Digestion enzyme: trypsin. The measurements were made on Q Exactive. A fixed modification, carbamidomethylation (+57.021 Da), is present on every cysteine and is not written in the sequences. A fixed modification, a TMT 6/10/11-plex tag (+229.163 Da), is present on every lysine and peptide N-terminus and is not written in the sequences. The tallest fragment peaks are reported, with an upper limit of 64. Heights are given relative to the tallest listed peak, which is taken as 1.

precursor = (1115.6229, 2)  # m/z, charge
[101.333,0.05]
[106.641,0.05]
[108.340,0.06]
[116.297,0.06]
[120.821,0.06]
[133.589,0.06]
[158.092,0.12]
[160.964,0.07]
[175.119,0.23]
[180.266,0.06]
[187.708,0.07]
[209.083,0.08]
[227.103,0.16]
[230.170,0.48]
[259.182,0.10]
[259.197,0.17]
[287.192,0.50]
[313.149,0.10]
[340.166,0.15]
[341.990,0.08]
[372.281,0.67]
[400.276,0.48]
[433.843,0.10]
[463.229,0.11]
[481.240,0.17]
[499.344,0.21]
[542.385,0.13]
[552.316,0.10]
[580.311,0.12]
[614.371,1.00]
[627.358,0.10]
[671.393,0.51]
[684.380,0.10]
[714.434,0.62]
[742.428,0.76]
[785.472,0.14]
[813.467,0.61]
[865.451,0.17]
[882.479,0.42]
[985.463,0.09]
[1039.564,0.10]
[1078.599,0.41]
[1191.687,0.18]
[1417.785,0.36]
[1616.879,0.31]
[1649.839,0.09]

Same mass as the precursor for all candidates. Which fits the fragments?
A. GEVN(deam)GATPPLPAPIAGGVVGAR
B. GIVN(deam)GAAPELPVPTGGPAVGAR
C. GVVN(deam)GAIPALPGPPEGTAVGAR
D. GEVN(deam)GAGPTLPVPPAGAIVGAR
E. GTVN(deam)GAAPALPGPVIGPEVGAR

Candidate B.

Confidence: 0.99
Peak labels: [(175.119, "y1"), (627.358, "y7"), (684.380, "y8"), (882.479, "y10"), (1078.599, "y12"), (1191.687, "y13"), (1417.785, "y15"), (1616.879, "y18"), (287.192, "b1"), (400.276, "b2"), (499.344, "b3"), (614.371, "b4"), (671.393, "b5"), (742.428, "b6"), (813.467, "b7"), (1039.564, "b9"), (158.092, "y1-NH3"), (865.451, "y10-NH3"), (259.197, "a1"), (372.281, "a2"), (714.434, "a6"), (785.472, "a7"), (227.103, "int PE"), (313.149, "int PTGG"), (481.240, "int PTGGPA"), (230.170, "whole tag")]